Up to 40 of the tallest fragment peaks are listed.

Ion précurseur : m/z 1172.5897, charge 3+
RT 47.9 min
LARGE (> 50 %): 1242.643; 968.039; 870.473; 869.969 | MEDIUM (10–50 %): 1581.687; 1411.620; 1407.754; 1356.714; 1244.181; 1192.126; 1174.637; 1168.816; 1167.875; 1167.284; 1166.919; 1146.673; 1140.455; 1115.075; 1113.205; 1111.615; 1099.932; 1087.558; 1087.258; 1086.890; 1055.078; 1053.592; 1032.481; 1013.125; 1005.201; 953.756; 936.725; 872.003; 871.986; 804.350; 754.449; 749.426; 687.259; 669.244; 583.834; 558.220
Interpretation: EEGPYEVEVTYDGIPVPGSPFSLEAVPPTKPSK
Match confidence: probable
Other contenders: n/a
PTMs: none
Mass error: +2.2 ppm
Share of listed intensity explained: 49%
Bonds covered: 9 of 32
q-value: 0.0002
Measured neutral mass: 3514.747 Da
Stretches of unproven order: E1-V7, E8-V9, Y11-I14, P15-V16, P17-S19, P20-S22, E24-V26, P27-K33
Assignments:
870.473: y_17^2 M+1
968.039: y_19^2
1242.643: y_24^2
869.969: y_17^2
1356.714: y_26^2
749.426: y_14^2
754.449: y_7
1053.592: y_10
1581.687: b_14
1166.919: prec-17^3
1192.126: y_23^2
558.220: b_5-18
583.834: y_11^2
687.259: b_6-18
804.350: b_7

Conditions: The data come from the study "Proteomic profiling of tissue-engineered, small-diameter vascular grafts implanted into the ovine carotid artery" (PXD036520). The sample was prepared from Ovis aries. enzyme=trypsin. MS used: timsTOF Pro.